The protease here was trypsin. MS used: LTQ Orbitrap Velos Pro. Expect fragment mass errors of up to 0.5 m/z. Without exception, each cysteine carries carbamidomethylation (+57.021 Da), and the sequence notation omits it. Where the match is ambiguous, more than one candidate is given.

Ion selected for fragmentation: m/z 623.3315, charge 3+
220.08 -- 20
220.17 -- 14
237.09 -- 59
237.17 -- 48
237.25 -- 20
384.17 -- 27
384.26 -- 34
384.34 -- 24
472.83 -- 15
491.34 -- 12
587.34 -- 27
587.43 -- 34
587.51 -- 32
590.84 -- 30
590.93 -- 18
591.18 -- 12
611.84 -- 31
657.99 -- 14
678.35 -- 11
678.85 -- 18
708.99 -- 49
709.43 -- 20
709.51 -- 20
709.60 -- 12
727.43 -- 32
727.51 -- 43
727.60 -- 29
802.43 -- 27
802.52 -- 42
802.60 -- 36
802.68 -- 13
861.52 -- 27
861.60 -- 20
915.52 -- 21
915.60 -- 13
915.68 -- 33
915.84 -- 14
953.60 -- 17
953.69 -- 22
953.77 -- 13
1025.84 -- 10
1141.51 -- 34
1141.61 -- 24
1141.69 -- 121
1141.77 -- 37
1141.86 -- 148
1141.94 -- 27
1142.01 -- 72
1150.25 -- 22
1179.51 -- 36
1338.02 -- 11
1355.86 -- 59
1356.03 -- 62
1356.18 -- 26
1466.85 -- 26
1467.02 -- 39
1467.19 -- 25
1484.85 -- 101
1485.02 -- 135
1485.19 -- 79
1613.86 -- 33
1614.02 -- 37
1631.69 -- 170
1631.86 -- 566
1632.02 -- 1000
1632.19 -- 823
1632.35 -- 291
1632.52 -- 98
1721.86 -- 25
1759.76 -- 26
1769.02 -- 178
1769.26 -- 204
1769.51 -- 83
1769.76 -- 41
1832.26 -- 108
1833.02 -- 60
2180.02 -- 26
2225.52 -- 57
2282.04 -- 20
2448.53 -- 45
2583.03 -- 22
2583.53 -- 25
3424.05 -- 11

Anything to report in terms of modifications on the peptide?
No, nothing to report.

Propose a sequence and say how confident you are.
VHFELTPELSKPEVDK [near certain]

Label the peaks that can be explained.
ion	m/z
b2	237.09
b3	384.26
y5	587.43
b6-H2O	709.51
b6	727.51
y7	802.52
b15²⁺	861.52
y8	915.68
b8	953.69
y10	1141.86
y12	1356.03
y13-H2O	1467.02
y13	1485.02
y14-H2O	1614.02
y14	1632.02
b15	1721.86
y15	1769.26

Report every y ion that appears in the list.
y5, y7, y8, y10, y12, y13, y14 and y15.

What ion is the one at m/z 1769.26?
m/z 1769.26 is identified as y15, representing the last 15 residues (HFELTPELSKPEVDK), charge 1+.

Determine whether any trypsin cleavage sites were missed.
No, none.